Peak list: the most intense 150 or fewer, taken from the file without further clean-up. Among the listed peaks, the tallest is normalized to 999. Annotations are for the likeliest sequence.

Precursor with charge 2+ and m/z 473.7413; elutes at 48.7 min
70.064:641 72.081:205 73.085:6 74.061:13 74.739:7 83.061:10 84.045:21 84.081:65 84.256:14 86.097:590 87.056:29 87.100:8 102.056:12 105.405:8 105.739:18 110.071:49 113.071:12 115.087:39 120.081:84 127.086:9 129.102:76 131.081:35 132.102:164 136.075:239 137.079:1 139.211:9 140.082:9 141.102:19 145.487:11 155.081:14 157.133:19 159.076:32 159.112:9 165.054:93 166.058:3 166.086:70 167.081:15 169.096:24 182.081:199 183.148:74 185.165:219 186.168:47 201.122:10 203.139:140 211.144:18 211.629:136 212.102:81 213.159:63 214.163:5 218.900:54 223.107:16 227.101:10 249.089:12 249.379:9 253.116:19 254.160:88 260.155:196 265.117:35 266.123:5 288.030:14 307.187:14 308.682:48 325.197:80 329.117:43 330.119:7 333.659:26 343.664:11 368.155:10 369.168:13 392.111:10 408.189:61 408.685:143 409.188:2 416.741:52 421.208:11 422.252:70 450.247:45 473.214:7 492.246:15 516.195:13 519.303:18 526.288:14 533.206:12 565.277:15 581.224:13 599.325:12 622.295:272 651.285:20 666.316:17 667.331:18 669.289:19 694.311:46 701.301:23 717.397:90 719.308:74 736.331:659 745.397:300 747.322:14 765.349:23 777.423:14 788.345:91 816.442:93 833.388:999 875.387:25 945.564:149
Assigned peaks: P immonium = 70.064, L/I immonium = 86.097, N immonium = 87.056, L/I immonium M+1 = 87.100, F immonium = 120.081, y1 = 166.086, a2 = 183.148, b2 = 211.144, int(PN) = 212.102, y2 = 223.107, y8-H2O^2 = 408.189, y8-NH3^2 = 408.685, y8-NH3^2 M+1 = 409.188, y4 = 450.247, y5 = 565.277, y6 = 622.295, y7-NH3 = 719.308, y7 = 736.331, y8 = 833.388
Interpretation: LPNGDRAGF
Confidence: secure
Modified residues: none
Formula: C41H63N13O13
Precursor error: +1.3 ppm
Share of listed intensity explained: 49%
Cleavages seen: 7 of 8
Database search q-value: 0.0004
Order not shown by the fragments: R6-A7
Another precursor seems to contribute: RPAPPPEAL [z=2] - y1 = 132.102, y2 = 203.139, b2 = 254.160, b3 = 325.197, b4 = 422.252, b5 = 519.303, y5 = 526.288, b7 = 745.397

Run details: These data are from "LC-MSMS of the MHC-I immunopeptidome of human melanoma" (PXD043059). The sample is from Homo sapiens. Sample conditions: extract: MHC class I immunoprecipitated peptides. No protease was used to prepare these peptides. Instrument: orbitrap.